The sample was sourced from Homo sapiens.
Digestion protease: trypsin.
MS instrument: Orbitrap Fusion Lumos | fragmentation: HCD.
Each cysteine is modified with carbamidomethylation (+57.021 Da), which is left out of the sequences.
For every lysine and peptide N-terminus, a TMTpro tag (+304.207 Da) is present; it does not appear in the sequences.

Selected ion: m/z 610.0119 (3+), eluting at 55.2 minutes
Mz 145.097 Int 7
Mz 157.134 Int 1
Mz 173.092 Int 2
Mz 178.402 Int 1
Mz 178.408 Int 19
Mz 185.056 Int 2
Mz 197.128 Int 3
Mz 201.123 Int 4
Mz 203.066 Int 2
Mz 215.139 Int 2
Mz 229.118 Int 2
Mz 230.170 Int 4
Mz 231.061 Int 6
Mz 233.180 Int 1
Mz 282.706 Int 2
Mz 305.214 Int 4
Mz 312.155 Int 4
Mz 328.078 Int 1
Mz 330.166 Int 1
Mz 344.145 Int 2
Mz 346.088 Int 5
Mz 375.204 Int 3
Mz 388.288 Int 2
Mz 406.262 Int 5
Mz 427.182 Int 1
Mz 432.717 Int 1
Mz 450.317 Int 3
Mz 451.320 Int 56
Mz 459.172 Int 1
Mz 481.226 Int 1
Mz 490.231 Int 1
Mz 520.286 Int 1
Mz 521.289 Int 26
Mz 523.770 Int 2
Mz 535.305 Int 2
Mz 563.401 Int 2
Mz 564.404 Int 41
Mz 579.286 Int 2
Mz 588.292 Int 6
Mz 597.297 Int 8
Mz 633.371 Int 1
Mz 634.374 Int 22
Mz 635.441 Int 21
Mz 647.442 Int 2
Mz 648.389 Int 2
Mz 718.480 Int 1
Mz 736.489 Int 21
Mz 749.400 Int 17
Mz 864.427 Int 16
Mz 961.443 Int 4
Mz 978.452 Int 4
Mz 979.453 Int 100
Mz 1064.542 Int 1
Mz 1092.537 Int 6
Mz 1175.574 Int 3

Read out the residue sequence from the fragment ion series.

For the precursor at m/z 610.0119 in charge state 3+, the neutral mass is 1827.014 Da.

y ladder as read from the C-terminus, with water plus a proton (19.018) as the base:
y1 451.320: +432.302 = K(+304.21)
y2 564.404: +113.084 = L/I
y3 635.441: +71.037 = A
y4 736.489: +101.048 = T
Interval from the last y ion to the full peptide (MH+): 1091.53 = an unread stretch

b ions, from the N-terminus, starting at a proton (1.007):
b1 406.262: +405.255 = T with the terminal +304.21
b2 521.289: +115.027 = D
b3 634.374: +113.085 = L/I
b4 749.400: +115.026 = D
b5 864.427: +115.027 = D
b6 979.453: +115.026 = D
b7 1092.537: +113.084 = L/I

The match is TDLDDDITALK (calculated mass 1827.012 Da). The masses do not tell L from I, so that choice is not read from the ladders.

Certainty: 99%
Fragment assignments: y1 = 451.320 | y2 = 564.404 | y2^2+ = 282.706 | y3 = 635.441 | y4 = 736.489 | b1 = 406.262 | b2 = 521.289 | b3 = 634.374 | b4 = 749.400 | b5 = 864.427 | b6 = 979.453 | b7 = 1092.537 | y4-H2O = 718.480 | b6-H2O = 961.443 | b8-H2O = 1175.574 | a7 = 1064.542 | int. TA-CO = 145.097 | int. TA = 173.092 | int. IT-H2O = 197.128 | int. DL-CO = 201.123 | int. DD-CO = 203.066 | int. IT = 215.139 | int. DL = 229.118 | int. DD = 231.061 | int. DIT-H2O = 312.155 | int. DIT = 330.166 | int. DLD = 344.145 | int. DDD = 346.088 | int. DLDD = 459.172 | tag ion = 305.214